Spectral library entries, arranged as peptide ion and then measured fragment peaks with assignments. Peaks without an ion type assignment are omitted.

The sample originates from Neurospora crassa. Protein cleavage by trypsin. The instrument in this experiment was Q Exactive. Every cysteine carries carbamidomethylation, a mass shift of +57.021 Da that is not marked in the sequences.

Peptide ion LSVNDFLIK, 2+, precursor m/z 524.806
    120.081	976 "immonium F"
    129.103	999 "y1-H2O+"
    130.087	385 "y1-NH3+"
    147.113	605 "y1+"
    173.129	717 "a2+"
    183.113	151 "b2-H2O+"
    201.124	453 "b2+"
    260.197	354 "y2+"
    329.146	260 "internal VND"
    373.281	222 "y3+"
    376.186	167 "internal DFL"
    377.146	788 "internal NDF"
    416.178	175 "internal SVND"
    490.230	300 "internal NDFL"
    520.350	239 "y4+"
    635.373	92 "y5+"
    732.395	83 "y6-NH3+"
    749.420	296 "y6+"
    848.494	154 "y7+"
    935.516	263 "y8+"
Probability: 99%

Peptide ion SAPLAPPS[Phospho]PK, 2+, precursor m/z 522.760
    129.103	95 "y1-H2O+"
    130.086	24 "y1-NH3+"
    131.082	327 "a2+"
    141.103	20 "internal AP-CO"
    147.113	28 "y1+"
    159.077	94 "b2+"
    169.098	50 "internal AP"
    183.149	999 "internal PL-CO"
    195.115	16 "internal PP"
    211.145	666 "internal PL"
    226.156	78 "y2-H2O+"
    238.120	48 "b3-H2O+"
    244.166	181 "y2+"
    254.151	14 "y5-H3PO4++"
    256.130	82 "b3+"
    282.181	256 "internal APL"
    313.187	266 "y3-H3PO4+"
    351.204	53 "b4-H2O+"
    362.112	179 "internal PPS[Phospho]"
    369.215	14 "b4+"
    394.738	289 "y8-H3PO4++"
    410.241	220 "y4-H3PO4+"
    411.163	48 "y3+"
    443.731	16 "y8++"
    507.293	457 "y5-H3PO4+"
    508.217	59 "y4+"
    578.330	527 "y6-H3PO4+"
    587.258	117 "y5-H2O+"
    605.270	389 "y5+"
    676.306	222 "y6+"
    691.415	179 "y7-H3PO4+"
    788.465	22 "y8-H3PO4+"
    789.384	103 "y7+"
    886.440	19 "y8+"
Probability: 99%

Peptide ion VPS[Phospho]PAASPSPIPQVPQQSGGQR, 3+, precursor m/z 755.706
    101.071	27 "immonium Q"
    157.097	10 "internal SP-CO"
    158.093	15 "y1-NH3+"
    167.082	50 "internal SP-H2O"
    169.097	15 "internal PA"
    175.119	59 "y1+"
    185.092	23 "internal SP"
    197.128	16 "b2+"
    198.124	145 "internal PQ-CO"
    226.119	999 "internal PQ"
    240.134	17 "internal PAA"
    325.188	274 "internal PQV"
    327.168	20 "internal PAAS"
    354.177	42 "internal PQQ"
    364.127	34 "b3+"
    371.684	24 "y7-H2O++"
    395.228	37 "internal PSPI"
    417.219	39 "y4+"
    420.700	42 "y8-NH3++"
    429.216	171 "y8++"
    433.151	34 "internal PS[Phospho]PA"
    478.750	23 "y9++"
    505.279	74 "b6-H3PO4+"
    532.215	42 "b5+"
    591.310	43 "y11++"
    592.309	45 "b7-H3PO4+"
    603.255	78 "b6+"
    614.300	21 "y6-H2O+"
    615.288	24 "y6-NH3+"
    632.312	112 "y6+"
    672.276	145 "b7-H2O+"
    690.285	59 "b7+"
    743.346	28 "y7-NH3+"
    760.371	52 "y7+"
    839.417	42 "y8-H2O+"
    840.398	54 "y8-NH3+"
    856.363	271 "b9-H2O+"
    857.424	999 "y8+"
    956.492	127 "y9+"
    986.535	48 "b11-H3PO4+"
    1181.603	230 "y11+"
Probability: 99%